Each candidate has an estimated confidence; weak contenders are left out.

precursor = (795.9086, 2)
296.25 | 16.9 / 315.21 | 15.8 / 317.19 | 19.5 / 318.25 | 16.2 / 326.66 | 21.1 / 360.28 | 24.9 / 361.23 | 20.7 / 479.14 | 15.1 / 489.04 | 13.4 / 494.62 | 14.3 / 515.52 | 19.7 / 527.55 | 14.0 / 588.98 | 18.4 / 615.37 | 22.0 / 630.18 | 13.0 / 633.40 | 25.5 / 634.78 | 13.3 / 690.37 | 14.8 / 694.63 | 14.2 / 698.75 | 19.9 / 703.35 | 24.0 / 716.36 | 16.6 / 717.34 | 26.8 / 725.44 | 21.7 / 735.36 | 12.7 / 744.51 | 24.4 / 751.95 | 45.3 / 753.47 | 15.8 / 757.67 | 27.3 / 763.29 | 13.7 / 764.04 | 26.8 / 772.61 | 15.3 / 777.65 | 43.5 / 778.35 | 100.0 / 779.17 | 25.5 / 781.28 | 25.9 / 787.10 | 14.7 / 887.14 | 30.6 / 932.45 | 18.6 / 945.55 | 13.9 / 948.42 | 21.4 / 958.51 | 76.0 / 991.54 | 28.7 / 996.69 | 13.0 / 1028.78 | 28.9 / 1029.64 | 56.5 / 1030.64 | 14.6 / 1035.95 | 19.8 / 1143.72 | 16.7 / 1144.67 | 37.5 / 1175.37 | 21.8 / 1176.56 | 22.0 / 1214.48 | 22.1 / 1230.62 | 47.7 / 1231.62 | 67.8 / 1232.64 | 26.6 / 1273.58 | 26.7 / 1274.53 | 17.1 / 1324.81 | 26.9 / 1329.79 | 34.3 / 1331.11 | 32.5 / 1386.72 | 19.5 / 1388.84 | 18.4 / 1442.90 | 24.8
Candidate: M[Oxidation]IVSN[Deamidated]AGEEGAVVIGK
Conf.: 0.95
Share of listed intensity explained: 28%; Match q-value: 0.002; Residues the ladder does not order: M1-V3, G10-V13, I14-K16
Assigned peaks: 317.19 -> y_3 | 360.28 -> b_3 | 515.52 -> y_5 or y_11^2 | 615.37 -> b_6-H2O | 633.40 -> b_6 | 690.37 -> b_7 | 772.61 -> y_8 | 787.10 -> precursor-H2O^2 | 948.42 -> b_9 | 958.51 -> y_10 | 1029.64 -> y_11 | 1030.64 -> y_11 iso1 | 1144.67 -> y_12 | 1231.62 -> y_13 | 1232.64 -> y_13 iso1

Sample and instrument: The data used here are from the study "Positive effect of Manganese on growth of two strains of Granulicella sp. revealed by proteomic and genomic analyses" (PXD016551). Biological source: Granulicella sp. The study tests how manganese, the trace element that best enhanced growth, changes the cytosolic proteome of two Acidobacteria strains (Granulicella sp. 5B5 and WH15) isolated from decaying wood. Cultures grown in PSYL5 medium with MnCl2 or without trace elements were harvested at day 4 in triplicate, and protein lanes were cut into gel slices for LC-MS/MS. The sample: strain: WH15; genome: CP042596; material: cells (cytosolic protein extract); time: day 4 of growth; medium: PSYL5 medium. Digest: trypsin. Note that the data were acquired on LTQ Orbitrap Velos with CID fragmentation. Fragment tolerance: 0.5 m/z.